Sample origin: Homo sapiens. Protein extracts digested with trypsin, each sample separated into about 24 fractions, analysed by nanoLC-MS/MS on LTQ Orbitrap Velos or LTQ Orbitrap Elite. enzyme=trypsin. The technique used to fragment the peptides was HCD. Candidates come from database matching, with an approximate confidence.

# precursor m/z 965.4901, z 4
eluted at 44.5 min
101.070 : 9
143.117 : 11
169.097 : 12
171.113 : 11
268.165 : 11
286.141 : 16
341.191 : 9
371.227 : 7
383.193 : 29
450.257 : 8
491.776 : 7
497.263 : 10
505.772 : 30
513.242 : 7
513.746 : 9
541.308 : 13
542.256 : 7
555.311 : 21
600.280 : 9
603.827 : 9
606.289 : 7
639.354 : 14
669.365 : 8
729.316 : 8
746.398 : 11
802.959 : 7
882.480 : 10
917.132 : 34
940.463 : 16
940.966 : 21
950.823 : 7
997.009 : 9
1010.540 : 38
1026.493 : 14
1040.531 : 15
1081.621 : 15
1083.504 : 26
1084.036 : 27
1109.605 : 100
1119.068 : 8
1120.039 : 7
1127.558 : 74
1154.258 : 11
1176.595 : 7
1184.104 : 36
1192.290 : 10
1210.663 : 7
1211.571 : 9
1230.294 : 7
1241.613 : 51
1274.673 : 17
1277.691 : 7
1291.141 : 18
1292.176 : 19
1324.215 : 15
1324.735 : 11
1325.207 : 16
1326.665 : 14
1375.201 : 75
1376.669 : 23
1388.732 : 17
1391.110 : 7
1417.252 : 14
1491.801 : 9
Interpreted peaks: {"y3": 341.19, "y5": 513.24, "y6": 600.28, "y7": 729.32, "y10": 1026.49, "y10++": 513.75, "y11": 1083.50, "y11++": 542.26, "y12": 1211.57, "y12++": 606.29, "y19++": 940.46, "y20++": 997.01, "y21++": 1040.53, "y22++": 1084.04, "y23++": 1127.56, "y24++": 1184.10, "y25++": 1241.61, "y26++": 1291.14, "y27++": 1326.67, "y28++": 1375.20, "y28+++": 917.13, "b2": 171.11, "b3": 286.14, "b7": 669.37, "b10": 882.48, "b11": 1010.54, "b11++": 505.77, "b12": 1109.61, "b12++": 555.31, "b13++": 603.83, "b14": 1277.69, "b14++": 639.35, "b16": 1491.80, "b16++": 746.40, "b27++": 1274.67, "b28++": 1324.22, "b11-NH3++": 497.26, "a2": 143.12, "int(PA)": 169.10, "int(VPA)": 268.17, "int(PAVD)": 383.19, "Imm-Q": 101.07, "y19++ isotope": 940.97}
Putative peptide: GLDLGGRGGVQVPAVDISSSLGGRAVEVQGPSLESGDHGK picked at isotope +1 - 90%
Modified residues: none
Molecular formula: C162H269N51O58
Protein match: Neuroblast differentiation-associated protein AHNAK (AHNAK, Q09666)
Location: 264-303
Species: Homo sapiens
Stretches of unproven order: G1-L2, L4-R7, G8-V10, G22-E27, P31-L33, G36-D37, H38-K40